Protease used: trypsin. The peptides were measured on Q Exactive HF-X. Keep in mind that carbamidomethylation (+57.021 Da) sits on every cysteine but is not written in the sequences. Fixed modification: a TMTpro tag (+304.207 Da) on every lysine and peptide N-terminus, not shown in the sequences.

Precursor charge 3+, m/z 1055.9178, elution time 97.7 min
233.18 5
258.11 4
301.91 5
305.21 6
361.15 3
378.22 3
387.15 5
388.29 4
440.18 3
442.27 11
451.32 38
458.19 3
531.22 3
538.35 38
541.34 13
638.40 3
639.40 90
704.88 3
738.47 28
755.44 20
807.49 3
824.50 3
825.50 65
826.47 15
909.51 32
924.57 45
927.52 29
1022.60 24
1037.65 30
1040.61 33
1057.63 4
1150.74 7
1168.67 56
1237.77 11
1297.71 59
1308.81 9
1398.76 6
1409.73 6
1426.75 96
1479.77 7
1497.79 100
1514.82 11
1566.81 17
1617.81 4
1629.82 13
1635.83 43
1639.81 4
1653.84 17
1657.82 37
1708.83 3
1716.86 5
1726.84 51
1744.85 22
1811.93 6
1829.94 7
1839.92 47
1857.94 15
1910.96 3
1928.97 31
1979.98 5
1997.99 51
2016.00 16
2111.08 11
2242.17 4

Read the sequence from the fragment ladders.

The 3+ precursor ion, m/z 1055.9178, has neutral mass 3164.732 Da.

Beginning at water plus a proton (19.018), read the y ions from the C-terminus:
y1 451.32: +432.30 = K(+304.21)
y2 538.35: +87.03 = S
y3 639.40: +101.05 = T
y4 738.47: +99.07 = V
y5 825.50: +87.03 = S
y6 924.57: +99.07 = V
y7 1037.65: +113.08 = L/I
y8 1150.74: +113.09 = L/I
y9 1237.77: +87.03 = S
y10 1308.81: +71.04 = A
Mass difference, last y ion to MH+: 1856.93 = an unread stretch

From a start of one proton (1.007), the b ions read from the N-terminal end:
b1 442.27: +441.26 = H with the terminal +304.21
b2 541.34: +99.07 = V
b4 755.44: +214.10 = a gap that fits D + V (order open)
b5 826.47: +71.03 = A
b6 927.52: +101.05 = T
b7 1040.61: +113.09 = L/I
b8 1168.67: +128.06 = Q
b9 1297.71: +129.04 = E
b10 1426.75: +129.04 = E
b11 1497.79: +71.04 = A
b12 1657.82: +160.03 = C(+57.02)
b13 1744.85: +87.03 = S
b14 1857.94: +113.09 = L/I
b15 1928.97: +71.03 = A
b16 2016.00: +87.03 = S
b18 2242.17: +226.17 = a mass that would fit L/I + L/I

Together the steps give HV(214.10 Da)ATLQEEACSLASLLVSVTSK, with each open stretch written as its mass. L stands for leucine or isoleucine, which have the same mass.

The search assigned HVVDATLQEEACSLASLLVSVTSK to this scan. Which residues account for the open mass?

VD weighs 214.095, for the gap of 214.10.
The peptide's calculated mass is 3164.725 Da.

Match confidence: confident
Labelled peaks:
  258.11 int QE
  305.21 tag ion
  361.15 int CSL
  378.22 b4^2+
  387.15 int QEE
  442.27 b1
  451.32 y1
  458.19 int QEEA
  538.35 y2
  541.34 b2
  639.40 y3
  704.88 b10-H2O^2+
  738.47 y4
  755.44 b4
  807.49 y5-H2O
  825.50 y5
  826.47 b5
  909.51 b6-H2O
  924.57 y6
  927.52 b6
  1022.60 b7-H2O
  1037.65 y7
  1040.61 b7
  1150.74 y8
  1168.67 b8
  1237.77 y9
  1297.71 b9
  1308.81 y10
  1398.76 a10
  1409.73 b10-NH3
  1426.75 b10
  1479.77 b11-H2O
  1497.79 b11
  1629.82 a12
  1639.81 b12-H2O
  1657.82 b12
  1716.86 a13
  1726.84 b13-H2O
  1744.85 b13
  1829.94 a14
  1839.92 b14-H2O
  1857.94 b14
  1910.96 b15-H2O
  1928.97 b15
  1997.99 b16-H2O
  2016.00 b16
  2111.08 b17-H2O
  2242.17 b18